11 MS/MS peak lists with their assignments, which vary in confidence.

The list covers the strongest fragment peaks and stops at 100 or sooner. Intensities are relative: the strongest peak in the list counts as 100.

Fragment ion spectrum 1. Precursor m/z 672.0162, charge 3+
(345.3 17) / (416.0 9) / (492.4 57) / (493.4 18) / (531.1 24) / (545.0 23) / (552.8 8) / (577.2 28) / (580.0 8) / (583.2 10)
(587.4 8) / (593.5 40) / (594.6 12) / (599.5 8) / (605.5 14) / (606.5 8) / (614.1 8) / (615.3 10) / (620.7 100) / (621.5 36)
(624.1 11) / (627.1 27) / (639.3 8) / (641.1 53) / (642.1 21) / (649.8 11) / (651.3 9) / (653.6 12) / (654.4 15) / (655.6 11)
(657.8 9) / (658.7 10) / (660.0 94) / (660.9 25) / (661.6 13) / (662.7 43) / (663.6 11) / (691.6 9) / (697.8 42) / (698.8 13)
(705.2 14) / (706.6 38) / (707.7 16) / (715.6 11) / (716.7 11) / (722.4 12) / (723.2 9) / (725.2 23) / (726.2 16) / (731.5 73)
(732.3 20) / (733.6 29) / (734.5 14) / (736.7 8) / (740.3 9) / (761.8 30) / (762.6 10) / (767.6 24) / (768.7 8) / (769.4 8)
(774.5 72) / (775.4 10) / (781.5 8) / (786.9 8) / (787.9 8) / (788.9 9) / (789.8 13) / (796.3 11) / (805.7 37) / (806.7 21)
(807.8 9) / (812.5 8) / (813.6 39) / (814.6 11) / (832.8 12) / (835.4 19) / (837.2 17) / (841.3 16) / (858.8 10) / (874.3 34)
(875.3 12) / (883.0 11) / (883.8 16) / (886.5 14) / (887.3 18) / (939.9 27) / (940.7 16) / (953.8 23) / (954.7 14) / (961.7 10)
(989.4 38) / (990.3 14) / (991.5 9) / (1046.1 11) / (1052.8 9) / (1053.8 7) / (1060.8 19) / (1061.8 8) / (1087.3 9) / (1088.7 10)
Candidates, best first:
  LQYTVQPMVWFGAFPTK with an M+1 precursor | highly likely, 95%
Modified residues: none; Precursor neutral mass: 2013.027 Da (M+1 peak); Residues whose order the peaks leave open: L1-V5, P7-M8, G12-A13, T16-K17
Ions assigned:
345.3 → y3
492.4 → y4
620.7 → y6
767.6 → y7
953.8 → y8
1052.8 → y9
641.1 → y11 2+
705.2 → y12 2+
605.5 → b5
733.6 → b6
961.7 → b8
1060.8 → b9
531.1 → b9 2+
624.1 → b10 2+
697.8 → b11 2+
761.8 → b13 2+
835.4 → b14 2+
883.8 → b15 2+
587.4 → b5-H2O
715.6 → b6-H2O
493.4 → y4 isotope
734.5 → b6 isotope
768.7 → y7 isotope
954.7 → y8 isotope
1053.8 → y9 isotope
1061.8 → b9 isotope

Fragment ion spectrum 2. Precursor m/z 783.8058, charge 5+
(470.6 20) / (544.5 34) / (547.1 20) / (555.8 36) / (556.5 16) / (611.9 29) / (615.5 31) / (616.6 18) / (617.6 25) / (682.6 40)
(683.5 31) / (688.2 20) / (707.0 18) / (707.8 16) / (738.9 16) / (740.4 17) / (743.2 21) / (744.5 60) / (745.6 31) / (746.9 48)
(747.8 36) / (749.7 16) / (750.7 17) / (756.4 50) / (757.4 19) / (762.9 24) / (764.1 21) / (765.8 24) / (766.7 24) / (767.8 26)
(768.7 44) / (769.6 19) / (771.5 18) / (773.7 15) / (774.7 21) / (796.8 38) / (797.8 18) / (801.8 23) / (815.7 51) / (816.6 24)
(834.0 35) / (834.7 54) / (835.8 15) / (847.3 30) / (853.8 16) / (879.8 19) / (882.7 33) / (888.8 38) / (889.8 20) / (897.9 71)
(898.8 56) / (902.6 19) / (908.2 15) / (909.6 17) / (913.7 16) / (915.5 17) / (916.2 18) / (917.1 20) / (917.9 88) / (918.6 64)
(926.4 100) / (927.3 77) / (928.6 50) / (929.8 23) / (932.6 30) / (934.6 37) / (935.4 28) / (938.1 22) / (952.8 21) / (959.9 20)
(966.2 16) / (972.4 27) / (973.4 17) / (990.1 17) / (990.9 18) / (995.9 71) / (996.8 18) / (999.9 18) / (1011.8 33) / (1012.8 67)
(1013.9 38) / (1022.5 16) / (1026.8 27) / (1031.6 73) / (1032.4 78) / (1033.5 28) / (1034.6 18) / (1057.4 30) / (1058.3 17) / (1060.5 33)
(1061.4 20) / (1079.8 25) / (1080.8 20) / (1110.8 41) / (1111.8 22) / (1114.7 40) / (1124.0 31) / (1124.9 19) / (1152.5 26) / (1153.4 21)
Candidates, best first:
  TPGHPENFETPGVEVTTGPLGQGVGNAVGLALAEANLAAR with an M+3 precursor | more likely than not, 75%
  TPGHPEN(deam)FETPGVEVTTGPLGQGVGNAVGLALAEANLAAR with an M+2 precursor | less likely, 10%
A deamidated peptide is hard to tell from a heavier isotope of the unmodified one.
Precursor neutral mass: 3913.993 Da (M+3 peak)
Ions assigned (first sequence):
544.5 → y5
615.5 → y6
744.5 → y7
815.7 → y8
928.6 → y9
1060.5 → y23 2+
1110.8 → y24 2+
682.6 → b13 2+
796.8 → b15 2+
1124.0 → b22 2+
926.4 → b18 2+ or y20 2+
745.6 → y7 isotope
816.6 → y8 isotope
929.8 → y9 isotope

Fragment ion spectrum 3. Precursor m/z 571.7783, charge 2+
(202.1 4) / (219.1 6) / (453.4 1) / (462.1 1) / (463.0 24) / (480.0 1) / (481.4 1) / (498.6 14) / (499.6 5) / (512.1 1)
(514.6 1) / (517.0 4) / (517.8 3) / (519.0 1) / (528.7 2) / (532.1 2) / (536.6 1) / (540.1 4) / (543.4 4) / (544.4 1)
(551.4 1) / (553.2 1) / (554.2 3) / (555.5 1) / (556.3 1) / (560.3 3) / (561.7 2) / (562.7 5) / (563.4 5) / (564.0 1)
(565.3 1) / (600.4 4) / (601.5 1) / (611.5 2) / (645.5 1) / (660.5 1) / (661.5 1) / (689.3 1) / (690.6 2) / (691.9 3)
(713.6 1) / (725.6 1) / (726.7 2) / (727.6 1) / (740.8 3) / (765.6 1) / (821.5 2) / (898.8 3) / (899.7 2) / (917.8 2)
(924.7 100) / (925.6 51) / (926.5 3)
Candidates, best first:
  AM(ox)PNIFMFR | almost certain, 99%
Modified residues: oxidation on M2; Precursor error: +0.7 ppm; Precursor neutral mass: 1141.542 Da; Residues whose order the peaks leave open: A1-M2, P3-I5, F6-R9
Ions assigned:
600.4 → y4
924.7 → y7
463.0 → y7 2+
219.1 → b2
543.4 → b5
544.4 → b5 isotope
601.5 → y4 isotope
925.6 → y7 isotope

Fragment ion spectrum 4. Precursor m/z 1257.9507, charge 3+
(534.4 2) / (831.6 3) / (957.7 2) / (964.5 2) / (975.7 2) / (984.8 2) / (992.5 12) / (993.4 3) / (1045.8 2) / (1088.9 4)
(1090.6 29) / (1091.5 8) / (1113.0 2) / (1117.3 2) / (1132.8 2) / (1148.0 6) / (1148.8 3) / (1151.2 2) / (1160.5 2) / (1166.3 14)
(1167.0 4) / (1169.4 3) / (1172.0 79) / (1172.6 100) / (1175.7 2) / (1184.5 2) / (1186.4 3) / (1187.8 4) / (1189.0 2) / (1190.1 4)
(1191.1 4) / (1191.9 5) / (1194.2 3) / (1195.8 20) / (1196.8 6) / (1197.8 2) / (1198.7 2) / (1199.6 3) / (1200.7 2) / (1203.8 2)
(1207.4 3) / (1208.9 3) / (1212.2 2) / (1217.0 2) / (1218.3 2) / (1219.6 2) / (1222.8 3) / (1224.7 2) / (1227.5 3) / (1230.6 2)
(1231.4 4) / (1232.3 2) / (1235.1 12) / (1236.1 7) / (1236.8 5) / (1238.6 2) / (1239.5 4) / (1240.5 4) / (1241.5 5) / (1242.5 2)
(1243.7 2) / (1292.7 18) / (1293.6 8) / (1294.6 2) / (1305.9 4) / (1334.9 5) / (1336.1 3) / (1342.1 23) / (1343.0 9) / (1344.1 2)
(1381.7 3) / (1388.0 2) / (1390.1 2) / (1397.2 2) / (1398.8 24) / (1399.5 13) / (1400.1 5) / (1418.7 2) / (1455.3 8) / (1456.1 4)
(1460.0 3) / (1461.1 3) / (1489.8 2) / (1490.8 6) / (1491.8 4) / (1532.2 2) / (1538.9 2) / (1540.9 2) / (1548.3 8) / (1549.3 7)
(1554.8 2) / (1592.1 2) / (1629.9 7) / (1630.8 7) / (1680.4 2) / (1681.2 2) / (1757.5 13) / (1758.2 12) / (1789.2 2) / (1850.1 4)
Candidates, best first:
  DAAPGTYDAIIVDSSDPVGPAQQ(deam)LFEKPFFESMVK with an M+1 precursor | about even, 60%
  DAAPGTYDAIIVDSSDPVGPAQ(deam)QLFEKPFFESMVK with an M+1 precursor | less likely, 10%
Precursor neutral mass: 3770.830 Da (M+1 peak)
Ions assigned (first sequence):
992.5 → y17 2+
1090.6 → y19 2+
1148.0 → y20 2+
1235.1 → y22 2+
1292.7 → y23 2+
1342.1 → y24 2+
1398.8 → y25 2+
1455.3 → y26 2+
1490.8 → y27 2+
1548.3 → y28 2+
1629.9 → y29 2+
1680.4 → y30 2+
1757.5 → y32 2+
1172.0 → y32 3+
1195.8 → y33 3+
1166.3 → y32-H2O 3+ or y32-NH3 3+

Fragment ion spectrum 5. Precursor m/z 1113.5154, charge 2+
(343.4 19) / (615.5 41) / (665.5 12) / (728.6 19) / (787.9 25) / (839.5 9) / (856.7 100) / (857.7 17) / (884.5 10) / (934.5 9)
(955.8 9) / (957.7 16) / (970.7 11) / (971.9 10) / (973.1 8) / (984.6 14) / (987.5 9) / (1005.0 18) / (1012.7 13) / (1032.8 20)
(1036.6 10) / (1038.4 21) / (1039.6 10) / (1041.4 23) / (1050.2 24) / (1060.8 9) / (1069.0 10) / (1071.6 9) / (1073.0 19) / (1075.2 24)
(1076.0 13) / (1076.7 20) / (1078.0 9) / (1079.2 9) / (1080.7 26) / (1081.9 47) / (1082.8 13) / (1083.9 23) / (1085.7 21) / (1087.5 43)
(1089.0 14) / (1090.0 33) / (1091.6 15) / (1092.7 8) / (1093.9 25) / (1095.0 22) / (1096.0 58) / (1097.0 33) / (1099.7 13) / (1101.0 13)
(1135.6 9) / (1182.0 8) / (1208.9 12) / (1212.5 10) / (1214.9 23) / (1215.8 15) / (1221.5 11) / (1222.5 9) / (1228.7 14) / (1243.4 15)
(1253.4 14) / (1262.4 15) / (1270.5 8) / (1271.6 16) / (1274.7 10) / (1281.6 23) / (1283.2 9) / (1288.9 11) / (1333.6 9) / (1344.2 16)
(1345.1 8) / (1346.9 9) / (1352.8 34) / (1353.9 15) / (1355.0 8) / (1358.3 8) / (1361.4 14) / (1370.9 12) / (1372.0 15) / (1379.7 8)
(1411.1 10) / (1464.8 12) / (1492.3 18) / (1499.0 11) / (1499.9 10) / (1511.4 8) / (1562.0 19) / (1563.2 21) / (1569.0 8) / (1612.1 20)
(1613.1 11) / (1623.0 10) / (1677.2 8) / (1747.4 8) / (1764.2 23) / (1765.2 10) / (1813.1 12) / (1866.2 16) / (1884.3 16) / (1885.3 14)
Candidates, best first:
  AMMISDAM(diox)ETGTVQINSAPAR | less likely, 25%
  AM(diox)MISDAMETGTVQINSAPAR | less likely, 5%
  AMM(diox)ISDAMETGTVQINSAPAR | less likely, 5%
The peaks do not settle the modification site.
Precursor neutral mass: 2225.016 Da
Ions assigned (first sequence):
343.4 → y3
615.5 → y6
728.6 → y7
856.7 → y8
955.8 → y9
1214.9 → y12
1271.6 → b12
1370.9 → b13
1813.1 → b17
839.5 → y8-NH3
1352.8 → b13-H2O
984.6 → a9
1012.7 → b9 or y19 2+
857.7 → y8 isotope
1215.8 → y12 isotope
1353.9 → b13-H2O isotope

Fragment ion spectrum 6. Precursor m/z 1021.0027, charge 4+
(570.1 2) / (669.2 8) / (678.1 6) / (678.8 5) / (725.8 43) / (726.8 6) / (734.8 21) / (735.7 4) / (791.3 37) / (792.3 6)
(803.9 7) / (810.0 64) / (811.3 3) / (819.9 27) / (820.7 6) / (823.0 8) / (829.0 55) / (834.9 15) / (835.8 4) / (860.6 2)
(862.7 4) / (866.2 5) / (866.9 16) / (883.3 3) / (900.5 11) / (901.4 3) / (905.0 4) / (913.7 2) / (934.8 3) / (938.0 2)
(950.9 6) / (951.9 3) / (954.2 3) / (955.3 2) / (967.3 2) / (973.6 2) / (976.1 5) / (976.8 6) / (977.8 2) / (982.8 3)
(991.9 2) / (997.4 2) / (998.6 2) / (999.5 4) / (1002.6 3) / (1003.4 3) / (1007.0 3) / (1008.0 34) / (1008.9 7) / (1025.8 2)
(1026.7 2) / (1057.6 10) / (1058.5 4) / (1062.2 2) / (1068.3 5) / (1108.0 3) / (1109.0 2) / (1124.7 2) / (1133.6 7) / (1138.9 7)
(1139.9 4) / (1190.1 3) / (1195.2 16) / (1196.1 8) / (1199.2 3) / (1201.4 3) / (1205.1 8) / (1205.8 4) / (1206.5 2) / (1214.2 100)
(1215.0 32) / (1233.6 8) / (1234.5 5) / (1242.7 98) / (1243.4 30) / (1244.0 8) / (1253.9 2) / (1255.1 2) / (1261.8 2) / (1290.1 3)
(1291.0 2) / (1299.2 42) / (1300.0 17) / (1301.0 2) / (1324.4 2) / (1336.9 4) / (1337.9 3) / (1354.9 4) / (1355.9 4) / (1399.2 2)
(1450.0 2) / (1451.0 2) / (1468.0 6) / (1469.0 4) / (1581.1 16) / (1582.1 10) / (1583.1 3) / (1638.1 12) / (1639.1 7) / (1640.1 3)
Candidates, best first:
  NPAYSDTLYIDTLIGPDTVNTM(ox)PGNALEAFVDHGTLAR with an M+2 precursor | less likely, 35%
Precursor neutral mass: 4079.982 Da (M+2 peak)
Ions assigned:
834.9 → y16 2+

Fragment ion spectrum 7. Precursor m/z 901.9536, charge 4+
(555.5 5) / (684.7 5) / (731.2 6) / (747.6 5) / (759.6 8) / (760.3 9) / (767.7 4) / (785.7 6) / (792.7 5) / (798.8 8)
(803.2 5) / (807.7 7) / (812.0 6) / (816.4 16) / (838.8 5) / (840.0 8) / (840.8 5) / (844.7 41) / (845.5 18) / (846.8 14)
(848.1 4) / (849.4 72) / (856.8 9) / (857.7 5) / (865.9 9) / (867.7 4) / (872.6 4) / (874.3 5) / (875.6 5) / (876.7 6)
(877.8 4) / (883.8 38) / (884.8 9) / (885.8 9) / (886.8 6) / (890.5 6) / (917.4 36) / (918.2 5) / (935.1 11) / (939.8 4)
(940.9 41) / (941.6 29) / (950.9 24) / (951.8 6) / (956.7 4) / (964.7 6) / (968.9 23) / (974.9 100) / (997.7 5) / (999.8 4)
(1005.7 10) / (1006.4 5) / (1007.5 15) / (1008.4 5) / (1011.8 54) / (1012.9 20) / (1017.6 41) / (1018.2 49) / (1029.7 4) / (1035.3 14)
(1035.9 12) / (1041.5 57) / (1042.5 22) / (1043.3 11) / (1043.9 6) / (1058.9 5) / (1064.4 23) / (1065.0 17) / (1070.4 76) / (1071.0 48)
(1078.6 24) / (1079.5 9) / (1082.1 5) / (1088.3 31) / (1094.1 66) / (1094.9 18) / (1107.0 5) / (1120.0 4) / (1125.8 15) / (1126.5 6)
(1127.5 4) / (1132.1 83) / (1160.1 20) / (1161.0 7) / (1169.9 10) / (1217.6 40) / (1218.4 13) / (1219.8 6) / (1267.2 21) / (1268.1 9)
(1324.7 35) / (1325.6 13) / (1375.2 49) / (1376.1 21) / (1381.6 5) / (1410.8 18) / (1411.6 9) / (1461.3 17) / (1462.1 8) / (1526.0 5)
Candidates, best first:
  LVLASAETATDVDYAAILGVIGHEYFHNWTGN(deam)R | less likely, 35%
  LVLASAETATDVDYAAILGVIGHEYFHN(deam)WTGNR | less likely, 35%
The peaks do not settle the modification site.
Precursor neutral mass: 3603.785 Da
Ions assigned (first sequence):
816.4 → y13 2+
865.9 → y14 2+
950.9 → y16 2+
1007.5 → y17 2+
1078.6 → y19 2+
1160.1 → y20 2+
1217.6 → y21 2+
1267.2 → y22 2+
883.8 → y23 3+
1375.2 → y24 2+
917.4 → y24 3+
1410.8 → y25 2+
940.9 → y25 3+
1461.3 → y26 2+
974.9 → y26 3+
1017.6 → y27 3+
1041.5 → y28 3+
1070.4 → y29 3+
1094.1 → y30 3+
555.5 → b6
1035.3 → b21-H2O 2+ or y28-H2O 3+
1324.7 → y10 or y23 2+

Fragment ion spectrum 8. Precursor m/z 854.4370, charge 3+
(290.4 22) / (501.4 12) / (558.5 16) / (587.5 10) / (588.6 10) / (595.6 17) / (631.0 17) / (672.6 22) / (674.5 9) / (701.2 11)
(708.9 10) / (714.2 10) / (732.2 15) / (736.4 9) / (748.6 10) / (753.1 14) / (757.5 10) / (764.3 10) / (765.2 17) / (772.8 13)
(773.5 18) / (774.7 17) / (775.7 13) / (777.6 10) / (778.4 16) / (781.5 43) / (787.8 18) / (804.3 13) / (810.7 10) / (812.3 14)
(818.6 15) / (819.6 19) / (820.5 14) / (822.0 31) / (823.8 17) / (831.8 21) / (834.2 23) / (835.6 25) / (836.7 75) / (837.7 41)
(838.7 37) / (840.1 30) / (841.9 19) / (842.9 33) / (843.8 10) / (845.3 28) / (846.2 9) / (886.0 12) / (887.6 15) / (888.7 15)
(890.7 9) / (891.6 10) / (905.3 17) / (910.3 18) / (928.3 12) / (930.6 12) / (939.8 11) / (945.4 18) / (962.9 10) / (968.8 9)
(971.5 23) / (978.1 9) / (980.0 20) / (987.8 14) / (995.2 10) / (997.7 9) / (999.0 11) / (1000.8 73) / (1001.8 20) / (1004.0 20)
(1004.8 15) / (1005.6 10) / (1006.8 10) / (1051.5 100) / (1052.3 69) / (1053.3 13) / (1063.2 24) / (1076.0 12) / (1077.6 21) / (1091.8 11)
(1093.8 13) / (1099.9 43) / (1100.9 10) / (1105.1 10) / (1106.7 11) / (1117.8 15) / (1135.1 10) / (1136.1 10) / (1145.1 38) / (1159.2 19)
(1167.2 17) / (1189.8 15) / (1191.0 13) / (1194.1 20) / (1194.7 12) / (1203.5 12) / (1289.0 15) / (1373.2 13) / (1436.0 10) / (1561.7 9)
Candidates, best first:
  DIVEM(ox)VALIVSDAGEW(diox)LNGQVVR | more likely than not, 70%
Precursor neutral mass: 2560.289 Da
Ions assigned:
501.4 → y4
558.5 → y5
672.6 → y6
1189.8 → y10
631.0 → y11 2+
732.2 → y13 2+
781.5 → y14 2+
980.0 → y18 2+
1117.8 → y20 2+
1167.2 → y21 2+
887.6 → b8
1000.8 → b9
1099.9 → b10
1001.8 → b9 isotope
1100.9 → b10 isotope
1191.0 → y10 isotope

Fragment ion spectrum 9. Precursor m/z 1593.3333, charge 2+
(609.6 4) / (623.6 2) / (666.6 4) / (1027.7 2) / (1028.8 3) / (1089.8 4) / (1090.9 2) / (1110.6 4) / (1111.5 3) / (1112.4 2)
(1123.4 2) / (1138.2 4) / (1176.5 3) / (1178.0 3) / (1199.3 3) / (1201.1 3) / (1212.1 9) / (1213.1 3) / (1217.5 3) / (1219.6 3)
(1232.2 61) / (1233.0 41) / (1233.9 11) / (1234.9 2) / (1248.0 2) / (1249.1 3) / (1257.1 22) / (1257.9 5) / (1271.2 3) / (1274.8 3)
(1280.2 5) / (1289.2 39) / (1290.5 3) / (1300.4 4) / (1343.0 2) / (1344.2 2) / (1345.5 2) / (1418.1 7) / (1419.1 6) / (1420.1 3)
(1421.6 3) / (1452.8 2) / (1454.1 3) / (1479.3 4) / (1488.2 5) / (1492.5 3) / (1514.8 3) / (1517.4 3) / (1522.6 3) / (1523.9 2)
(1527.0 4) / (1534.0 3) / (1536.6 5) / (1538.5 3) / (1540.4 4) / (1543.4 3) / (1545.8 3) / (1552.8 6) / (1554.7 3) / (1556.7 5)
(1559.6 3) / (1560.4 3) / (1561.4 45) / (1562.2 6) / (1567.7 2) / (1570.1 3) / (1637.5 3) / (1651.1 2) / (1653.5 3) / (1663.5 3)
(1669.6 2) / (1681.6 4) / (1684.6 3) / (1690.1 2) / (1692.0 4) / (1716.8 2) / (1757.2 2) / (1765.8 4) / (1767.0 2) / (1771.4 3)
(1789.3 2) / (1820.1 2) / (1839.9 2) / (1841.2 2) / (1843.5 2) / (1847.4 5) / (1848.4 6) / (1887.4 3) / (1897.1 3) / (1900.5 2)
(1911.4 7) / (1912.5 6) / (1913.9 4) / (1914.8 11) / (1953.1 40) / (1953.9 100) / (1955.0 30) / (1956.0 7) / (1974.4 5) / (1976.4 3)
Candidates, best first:
  IPAIVDPNGPDGKPM(ox)N(deam)VFESGAILLYLAEK | less likely, 30%
  GGRATQRILGLNPGSTGPYLVM(ox)HNLYAGAGK | less likely, 5%
Precursor neutral mass: 3184.652 Da
Ions assigned (first sequence):
1552.8 → y14
1289.2 → y24 2+

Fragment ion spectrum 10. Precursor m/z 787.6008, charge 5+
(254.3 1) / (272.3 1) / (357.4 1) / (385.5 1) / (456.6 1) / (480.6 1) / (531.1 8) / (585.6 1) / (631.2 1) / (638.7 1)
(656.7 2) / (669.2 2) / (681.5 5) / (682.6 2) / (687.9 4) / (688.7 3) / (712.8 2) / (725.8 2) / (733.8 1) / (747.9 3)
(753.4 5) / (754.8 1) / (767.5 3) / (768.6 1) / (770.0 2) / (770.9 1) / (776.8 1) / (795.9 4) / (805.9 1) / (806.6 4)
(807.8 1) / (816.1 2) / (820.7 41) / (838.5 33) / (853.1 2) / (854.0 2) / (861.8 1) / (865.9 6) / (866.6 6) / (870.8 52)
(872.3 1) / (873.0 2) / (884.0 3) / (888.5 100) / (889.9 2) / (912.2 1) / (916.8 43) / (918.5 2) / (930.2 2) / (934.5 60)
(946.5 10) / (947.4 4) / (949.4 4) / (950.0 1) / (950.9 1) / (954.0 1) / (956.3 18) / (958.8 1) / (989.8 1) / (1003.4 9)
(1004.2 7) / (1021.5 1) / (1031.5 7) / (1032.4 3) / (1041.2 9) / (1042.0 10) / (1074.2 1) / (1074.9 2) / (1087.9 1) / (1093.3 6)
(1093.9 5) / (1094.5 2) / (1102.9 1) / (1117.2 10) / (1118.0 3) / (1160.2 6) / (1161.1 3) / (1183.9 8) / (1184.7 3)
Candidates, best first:
  LSALAEAGVIYVMTHDSIGLGEDGPTHQPIEHLASFR with an M+2 precursor | about even, 55%
  LSALAEAGVIYVMTHDSIGLGEDGPTHQ(deam)PIEHLASFR with an M+1 precursor | about even, 40%
A deamidated peptide is hard to tell from a heavier isotope of the unmodified one.
Precursor neutral mass: 3932.968 Da (M+2 peak)
Ions assigned (first sequence):
853.1 → y15 2+
946.5 → y17 2+
687.9 → y19 3+
838.5 → y23 3+
1003.4 → y27 3+
956.3 → b19-H2O 2+
1041.2 → b21-H2O 2+ or y28 3+

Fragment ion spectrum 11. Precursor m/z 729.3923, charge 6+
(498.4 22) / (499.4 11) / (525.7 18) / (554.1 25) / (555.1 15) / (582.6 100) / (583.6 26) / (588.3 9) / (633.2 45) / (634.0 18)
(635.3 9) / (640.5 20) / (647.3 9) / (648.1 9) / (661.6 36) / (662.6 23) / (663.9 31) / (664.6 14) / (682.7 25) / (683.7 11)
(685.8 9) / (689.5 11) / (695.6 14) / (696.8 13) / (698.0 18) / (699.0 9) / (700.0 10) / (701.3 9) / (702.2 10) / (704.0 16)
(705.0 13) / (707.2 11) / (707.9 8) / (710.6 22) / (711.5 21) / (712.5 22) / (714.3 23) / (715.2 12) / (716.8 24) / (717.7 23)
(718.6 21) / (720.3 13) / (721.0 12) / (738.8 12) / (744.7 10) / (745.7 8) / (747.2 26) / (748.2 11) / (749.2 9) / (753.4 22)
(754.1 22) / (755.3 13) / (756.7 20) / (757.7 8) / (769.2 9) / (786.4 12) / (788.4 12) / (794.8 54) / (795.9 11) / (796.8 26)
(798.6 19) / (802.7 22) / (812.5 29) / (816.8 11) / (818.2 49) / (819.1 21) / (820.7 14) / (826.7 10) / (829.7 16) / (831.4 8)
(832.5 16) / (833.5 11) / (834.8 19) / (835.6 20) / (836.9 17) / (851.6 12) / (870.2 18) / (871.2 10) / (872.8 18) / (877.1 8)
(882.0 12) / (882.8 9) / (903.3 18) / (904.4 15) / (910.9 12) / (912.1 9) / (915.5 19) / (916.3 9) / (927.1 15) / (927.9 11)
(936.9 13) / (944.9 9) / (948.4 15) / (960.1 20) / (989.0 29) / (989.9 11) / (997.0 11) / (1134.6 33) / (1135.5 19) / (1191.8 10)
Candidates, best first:
  LLQPIKDQFPILSYGDFYQLAGVVAVEVTGGPEIPFHPGR with an M+3 precursor | highly likely, 85%
  LLQ(deam)PIKDQFPILSYGDFYQLAGVVAVEVTGGPEIPFHPGR with an M+2 precursor | less likely, 5%
  LLQPIKDQ(deam)FPILSYGDFYQLAGVVAVEVTGGPEIPFHPGR with an M+2 precursor | less likely, 5%
A deamidated peptide is hard to tell from a heavier isotope of the unmodified one.
Modified residues: none; Precursor neutral mass: 4370.310 Da (M+3 peak); Residues whose order the peaks leave open: L1-L20, A21-V28, G30-R40
Ions assigned (first sequence):
582.6 → y11 2+
633.2 → y12 2+
663.9 → y20 3+

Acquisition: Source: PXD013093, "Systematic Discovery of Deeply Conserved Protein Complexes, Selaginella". Source species: Selaginella moellendorffii. The proteins had been digested by trypsin. Mass spectrometer: Orbitrap Fusion Lumos. Fragment masses are of low resolution, good to about 0.5 m/z.